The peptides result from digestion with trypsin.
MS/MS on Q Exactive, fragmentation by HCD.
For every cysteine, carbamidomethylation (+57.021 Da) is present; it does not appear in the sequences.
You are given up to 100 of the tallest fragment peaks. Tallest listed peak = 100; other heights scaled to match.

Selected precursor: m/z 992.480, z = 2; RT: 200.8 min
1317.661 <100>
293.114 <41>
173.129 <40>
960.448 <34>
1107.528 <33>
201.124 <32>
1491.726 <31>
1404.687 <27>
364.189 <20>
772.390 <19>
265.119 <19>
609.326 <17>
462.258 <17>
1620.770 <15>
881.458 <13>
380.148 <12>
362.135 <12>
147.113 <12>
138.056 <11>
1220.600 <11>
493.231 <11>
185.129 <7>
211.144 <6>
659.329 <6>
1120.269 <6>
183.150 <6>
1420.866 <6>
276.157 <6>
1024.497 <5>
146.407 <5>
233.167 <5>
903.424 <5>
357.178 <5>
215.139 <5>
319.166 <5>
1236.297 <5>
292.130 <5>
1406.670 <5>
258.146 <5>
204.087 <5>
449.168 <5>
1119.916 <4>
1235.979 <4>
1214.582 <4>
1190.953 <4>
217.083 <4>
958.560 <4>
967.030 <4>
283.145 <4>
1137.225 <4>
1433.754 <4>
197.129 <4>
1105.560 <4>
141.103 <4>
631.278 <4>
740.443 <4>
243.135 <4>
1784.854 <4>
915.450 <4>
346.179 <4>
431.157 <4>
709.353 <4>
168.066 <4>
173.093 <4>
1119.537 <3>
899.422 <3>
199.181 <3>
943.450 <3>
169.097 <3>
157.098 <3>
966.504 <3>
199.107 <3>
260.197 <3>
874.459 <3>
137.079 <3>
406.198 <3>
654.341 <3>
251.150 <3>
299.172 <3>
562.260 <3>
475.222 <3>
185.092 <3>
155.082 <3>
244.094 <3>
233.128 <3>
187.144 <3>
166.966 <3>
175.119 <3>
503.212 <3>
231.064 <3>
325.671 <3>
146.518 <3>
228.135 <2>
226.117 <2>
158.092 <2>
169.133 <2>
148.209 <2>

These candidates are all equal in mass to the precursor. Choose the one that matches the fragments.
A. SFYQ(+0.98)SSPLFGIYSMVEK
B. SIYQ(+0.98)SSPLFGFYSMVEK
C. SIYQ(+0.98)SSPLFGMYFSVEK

Best fit: C
Matches among the b and y ions: 2 for A, 15 for B and 18 for C.

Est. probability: 0.99
Fragment ions: 1317.661 = y11, 293.114 = int YQ(+0.98), 173.129 = a2, 960.448 = y8, 1107.528 = y9, 201.124 = b2, 1491.726 = y13, 1404.687 = y12, 364.189 = b3, 772.390 = y6, 265.119 = int YQ(+0.98)-CO, 609.326 = y5, 462.258 = y4, 1620.770 = y14, 380.148 = int YQ(+0.98)S, 362.135 = int YQ(+0.98)S-H2O, 147.113 = y1, 1220.600 = y10, 493.231 = b4, 211.144 = int PL, 659.329 = y11++, 183.150 = int PL-CO, 276.157 = y2, 1024.497 = b9, 903.424 = y7, 258.146 = y2-H2O, 217.083 = int Q(+0.98)S, 346.179 = b3-H2O, 157.098 = int SP-CO, 406.198 = int IYQ(+0.98), 562.260 = b5-H2O, 475.222 = b4-H2O, 185.092 = int SP